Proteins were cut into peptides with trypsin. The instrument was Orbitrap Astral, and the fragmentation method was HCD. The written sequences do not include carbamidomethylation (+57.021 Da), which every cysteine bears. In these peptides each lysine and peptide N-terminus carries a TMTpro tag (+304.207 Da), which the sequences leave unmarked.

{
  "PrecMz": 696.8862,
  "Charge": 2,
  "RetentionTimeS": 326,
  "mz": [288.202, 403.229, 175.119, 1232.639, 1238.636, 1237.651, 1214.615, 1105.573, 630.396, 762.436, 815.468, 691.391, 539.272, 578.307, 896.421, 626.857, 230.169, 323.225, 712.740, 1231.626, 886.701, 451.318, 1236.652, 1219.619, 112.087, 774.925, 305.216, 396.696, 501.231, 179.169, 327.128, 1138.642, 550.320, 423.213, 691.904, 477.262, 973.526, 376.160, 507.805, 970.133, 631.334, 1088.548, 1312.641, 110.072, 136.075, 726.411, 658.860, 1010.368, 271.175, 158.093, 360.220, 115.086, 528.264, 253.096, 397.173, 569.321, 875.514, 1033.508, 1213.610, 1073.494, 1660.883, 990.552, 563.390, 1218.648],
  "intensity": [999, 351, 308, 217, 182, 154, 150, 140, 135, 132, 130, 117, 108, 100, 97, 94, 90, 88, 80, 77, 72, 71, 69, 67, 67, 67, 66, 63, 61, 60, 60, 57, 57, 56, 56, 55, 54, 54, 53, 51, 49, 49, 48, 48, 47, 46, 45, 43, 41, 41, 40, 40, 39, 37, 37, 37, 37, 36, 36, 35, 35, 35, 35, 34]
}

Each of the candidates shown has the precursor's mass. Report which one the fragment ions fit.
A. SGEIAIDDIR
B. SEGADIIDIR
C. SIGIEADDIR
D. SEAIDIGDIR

A = SGEIAIDDIR. Compare the matched b and y ions: 12 for A, 8 for B, 7 for C and 6 for D.

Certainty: firm, 99%
Matched peaks:
- y1+, 175.119
- y2+, 288.202
- y3+, 403.229
- y5+, 631.334
- y7+, 815.468
- b3+, 578.307
- b4+, 691.391
- b5+, 762.436
- b6+, 875.514
- b7+, 990.552
- b8+, 1105.573
- b9+, 1218.648
- y1-NH3+, 158.093
- y2-NH3+, 271.175
- y4-NH3+, 501.231
- a3+, 550.320
- R-NH3 immonium, 112.087
- cleaved tag, 305.216